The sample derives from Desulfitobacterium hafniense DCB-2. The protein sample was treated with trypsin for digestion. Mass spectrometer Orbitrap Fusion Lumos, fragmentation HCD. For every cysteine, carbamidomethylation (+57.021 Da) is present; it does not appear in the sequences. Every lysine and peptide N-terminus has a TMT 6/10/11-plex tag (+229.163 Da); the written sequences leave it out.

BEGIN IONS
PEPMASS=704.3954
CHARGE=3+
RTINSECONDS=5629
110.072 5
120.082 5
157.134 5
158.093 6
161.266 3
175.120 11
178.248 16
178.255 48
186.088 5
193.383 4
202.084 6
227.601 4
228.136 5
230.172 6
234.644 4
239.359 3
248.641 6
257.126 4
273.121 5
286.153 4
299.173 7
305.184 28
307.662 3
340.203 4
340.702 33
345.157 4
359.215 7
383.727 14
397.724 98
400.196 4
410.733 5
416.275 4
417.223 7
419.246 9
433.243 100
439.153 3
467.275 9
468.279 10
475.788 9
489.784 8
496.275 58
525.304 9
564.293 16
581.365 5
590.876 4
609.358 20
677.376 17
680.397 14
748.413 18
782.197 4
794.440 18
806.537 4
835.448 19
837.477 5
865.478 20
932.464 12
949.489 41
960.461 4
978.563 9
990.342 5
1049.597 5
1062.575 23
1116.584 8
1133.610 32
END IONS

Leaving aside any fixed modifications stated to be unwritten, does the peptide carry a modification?
No, nothing to report.

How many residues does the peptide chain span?
Peptide length = 18 residues.

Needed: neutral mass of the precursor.
From (m/z − 1.00728) × 3 we get 2110.164 Da.

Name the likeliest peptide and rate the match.
EHLANAIALNSAIFNGAR
P(correct): 0.99

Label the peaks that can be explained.
y1 +R	175.120
y4 +NGA	417.223
y5 +F	564.293
y6 +I	677.376
y7 +A	748.413
y8 +S	835.448
y9 +N	949.489
y10 +L	1062.575
y11 +A	1133.610
b1 +E	359.215
b2 +H	496.275
b2 2+	248.641
b3 +L	609.358
b3 2+	305.184
b4 +A	680.397
b4 2+	340.702
b5 +N	794.440
b5 2+	397.724
b6 +A	865.478
b6 2+	433.243
b7 +I	978.563
b7 2+	489.784
b8 +A	1049.597
b8 2+	525.304
y1-NH3	158.093
y3-NH3	286.153
y4-NH3	400.196
y9-NH3	932.464
y11-NH3	1116.584
a2	468.279
a3	581.365
a6	837.477
internal-AN	186.088
internal-NS	202.084
internal-LN	228.136
internal-ANA	257.126
internal-NSA	273.121
internal-LAN	299.173
immonium H	110.072
immonium F	120.082
cleaved tag	230.172

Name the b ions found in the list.
b1, b2, b3, b4, b5, b6, b7 and b8.

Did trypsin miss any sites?
No.